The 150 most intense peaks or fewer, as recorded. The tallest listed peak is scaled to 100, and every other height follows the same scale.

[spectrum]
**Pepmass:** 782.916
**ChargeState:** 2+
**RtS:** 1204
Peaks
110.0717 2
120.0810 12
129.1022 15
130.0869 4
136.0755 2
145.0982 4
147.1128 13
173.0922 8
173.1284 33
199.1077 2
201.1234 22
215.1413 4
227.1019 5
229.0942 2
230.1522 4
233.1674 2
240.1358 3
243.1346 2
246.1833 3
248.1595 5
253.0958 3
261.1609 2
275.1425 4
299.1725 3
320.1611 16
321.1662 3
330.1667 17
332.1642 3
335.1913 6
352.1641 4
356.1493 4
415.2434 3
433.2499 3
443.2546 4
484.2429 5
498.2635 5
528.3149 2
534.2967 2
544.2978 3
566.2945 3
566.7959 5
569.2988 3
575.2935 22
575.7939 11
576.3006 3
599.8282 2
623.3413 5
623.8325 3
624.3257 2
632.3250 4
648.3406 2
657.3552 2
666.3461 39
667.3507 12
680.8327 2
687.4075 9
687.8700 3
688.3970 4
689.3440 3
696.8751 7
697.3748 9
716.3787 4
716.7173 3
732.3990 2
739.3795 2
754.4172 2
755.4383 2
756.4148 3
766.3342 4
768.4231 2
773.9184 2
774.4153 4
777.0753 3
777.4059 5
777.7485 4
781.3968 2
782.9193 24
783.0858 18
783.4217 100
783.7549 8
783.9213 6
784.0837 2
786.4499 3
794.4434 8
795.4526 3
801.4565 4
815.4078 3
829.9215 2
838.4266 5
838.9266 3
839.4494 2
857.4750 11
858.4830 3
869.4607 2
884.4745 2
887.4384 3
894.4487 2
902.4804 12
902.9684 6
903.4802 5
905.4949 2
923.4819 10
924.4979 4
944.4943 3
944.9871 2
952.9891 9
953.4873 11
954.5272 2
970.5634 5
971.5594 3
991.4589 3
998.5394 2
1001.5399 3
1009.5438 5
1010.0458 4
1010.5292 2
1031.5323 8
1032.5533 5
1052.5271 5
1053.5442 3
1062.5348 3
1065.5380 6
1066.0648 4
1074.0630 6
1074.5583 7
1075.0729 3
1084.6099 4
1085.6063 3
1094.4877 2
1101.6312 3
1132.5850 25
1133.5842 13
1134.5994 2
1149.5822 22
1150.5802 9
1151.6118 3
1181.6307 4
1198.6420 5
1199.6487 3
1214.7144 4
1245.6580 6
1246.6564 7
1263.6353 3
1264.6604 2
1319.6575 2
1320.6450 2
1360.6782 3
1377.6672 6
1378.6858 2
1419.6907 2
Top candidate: TAFLTETNPSKEVK (near certain)
Modified residues: none; Calculated monoisotopic mass: 1563.8144 Da; Intensity explained: 25%; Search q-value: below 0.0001; Protein match: Haem-binding domain-containing protein (Celly_0143, F0RG18); Taxon: Cellulophaga lytica; Observed mass: 1563.817 Da; Order not fixed by the main ion series: P9-E12
Peak identities: imm F at 120.0810; y1-H2O at 129.1022; y1-NH3 at 130.0869; a2 at 145.0982; y1 at 147.1128; b2 at 173.0922; y2 at 246.1833; b3 at 320.1611; b3 iso1 at 321.1662; b4 at 433.2499; b5 at 534.2967; y10++ at 566.7959; y11++ at 623.3413; y6 at 687.4075; y12-H2O++ at 687.8700; y12++ at 696.8751; y12++ iso1 at 697.3748; y13++ at 732.3990; p-H2O++ at 773.9184; p-NH3++ at 774.4153; p++ at 782.9193; y7 at 801.4565; y8-H2O at 884.4745; y8 at 902.4804; y8 iso1 at 903.4802; y9 at 1031.5323; y10 at 1132.5850; y10 iso1 at 1133.5842; y11 at 1245.6580; y11 iso1 at 1246.6564; b12 at 1319.6575
Another precursor seems to contribute: SLELTKNAINNPEEKPAYSTK/3 at m/z 783.08, with b2 at 201.1234; y2 at 248.1595; b3 at 330.1667; y3 at 335.1913; b5 at 544.2978; y6 at 666.3461; y7 at 794.4434; b8 at 857.4750; y8 at 923.4819; b9 at 970.5634; y9 at 1052.5271; y10 at 1149.5822; b11 at 1198.6420; y12 at 1377.6672

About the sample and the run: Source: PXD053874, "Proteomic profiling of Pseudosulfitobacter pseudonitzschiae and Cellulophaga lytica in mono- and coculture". Species in the dataset: Cellulophaga lytica and Pseudosulfitobacter pseudonitzschiae. Conditions of this sample: material: cells from agar colonies; medium: RMAR agar (1.2% agar). Cleaved with trypsin. Spectra from Orbitrap Exploris 480, fragmentation method HCD.